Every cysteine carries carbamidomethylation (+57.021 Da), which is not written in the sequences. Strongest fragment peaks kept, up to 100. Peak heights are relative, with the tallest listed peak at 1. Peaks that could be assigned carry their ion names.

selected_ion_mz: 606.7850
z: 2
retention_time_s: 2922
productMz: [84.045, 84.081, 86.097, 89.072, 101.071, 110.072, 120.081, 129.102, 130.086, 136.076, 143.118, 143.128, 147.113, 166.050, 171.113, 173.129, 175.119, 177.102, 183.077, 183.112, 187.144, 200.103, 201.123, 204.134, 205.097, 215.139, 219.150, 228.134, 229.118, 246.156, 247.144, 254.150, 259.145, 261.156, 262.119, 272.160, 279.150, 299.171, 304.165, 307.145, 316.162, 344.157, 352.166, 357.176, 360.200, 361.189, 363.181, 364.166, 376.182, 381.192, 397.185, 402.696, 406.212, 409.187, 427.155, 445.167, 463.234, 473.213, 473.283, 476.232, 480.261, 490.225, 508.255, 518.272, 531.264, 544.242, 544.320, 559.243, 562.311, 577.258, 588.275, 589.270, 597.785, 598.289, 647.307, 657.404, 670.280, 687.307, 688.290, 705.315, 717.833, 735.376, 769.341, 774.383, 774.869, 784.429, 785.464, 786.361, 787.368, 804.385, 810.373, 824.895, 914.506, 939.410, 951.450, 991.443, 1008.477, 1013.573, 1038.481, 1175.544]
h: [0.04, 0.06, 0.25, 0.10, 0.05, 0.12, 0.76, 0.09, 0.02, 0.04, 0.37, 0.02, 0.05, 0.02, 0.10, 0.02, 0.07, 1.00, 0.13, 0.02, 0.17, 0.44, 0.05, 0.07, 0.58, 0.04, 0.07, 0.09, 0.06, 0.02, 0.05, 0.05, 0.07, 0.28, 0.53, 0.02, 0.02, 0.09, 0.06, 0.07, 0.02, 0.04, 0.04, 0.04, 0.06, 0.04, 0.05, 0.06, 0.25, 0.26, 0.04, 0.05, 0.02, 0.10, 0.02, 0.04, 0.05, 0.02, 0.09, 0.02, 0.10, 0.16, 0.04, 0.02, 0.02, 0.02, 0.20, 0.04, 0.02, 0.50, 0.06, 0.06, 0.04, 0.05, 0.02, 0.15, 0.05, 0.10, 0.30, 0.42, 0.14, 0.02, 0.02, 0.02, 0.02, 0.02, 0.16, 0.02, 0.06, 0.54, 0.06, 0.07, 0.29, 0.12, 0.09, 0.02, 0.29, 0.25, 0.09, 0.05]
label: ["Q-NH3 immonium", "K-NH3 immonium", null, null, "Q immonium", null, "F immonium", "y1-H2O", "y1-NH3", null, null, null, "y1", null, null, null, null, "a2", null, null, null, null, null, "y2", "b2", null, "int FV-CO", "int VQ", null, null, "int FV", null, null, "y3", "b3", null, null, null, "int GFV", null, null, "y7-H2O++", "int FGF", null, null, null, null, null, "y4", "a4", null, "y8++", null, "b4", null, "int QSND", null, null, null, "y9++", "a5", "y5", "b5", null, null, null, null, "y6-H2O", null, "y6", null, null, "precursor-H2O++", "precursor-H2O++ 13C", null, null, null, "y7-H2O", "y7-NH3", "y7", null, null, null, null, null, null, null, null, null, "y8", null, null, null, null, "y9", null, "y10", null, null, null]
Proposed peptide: GFGFVQSNDGGK (confidence 0.99)
Formula: C53H77N15O18
Explained intensity: 60%
Source protein: Cold-shock protein (LMG27198_23040, A0A9W6GUI4)
Neutral mass: 1211.555 Da
Likely co-fragmented peptide: AQVEQLALNAR (2+, m/z 606.84): 175.119 (y1) | 200.103 (b2) | 246.156 (y2) | 299.171 (b3) | 360.200 (y3) | 473.283 (y4) | 544.320 (y5) | 657.404 (y6) | 785.464 (y7) | 914.506 (y8) | 1013.573 (y9)

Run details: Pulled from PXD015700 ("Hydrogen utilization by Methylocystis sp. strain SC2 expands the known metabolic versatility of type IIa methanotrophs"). Sample species: Methylocystis hydrogenophila. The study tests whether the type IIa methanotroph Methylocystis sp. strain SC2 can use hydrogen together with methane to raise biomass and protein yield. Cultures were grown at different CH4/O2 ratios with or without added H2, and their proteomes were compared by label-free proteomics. Sample conditions: strain: SC2; material: cells. Peptides were produced with trypsin as the protease. Data acquired on Q Exactive.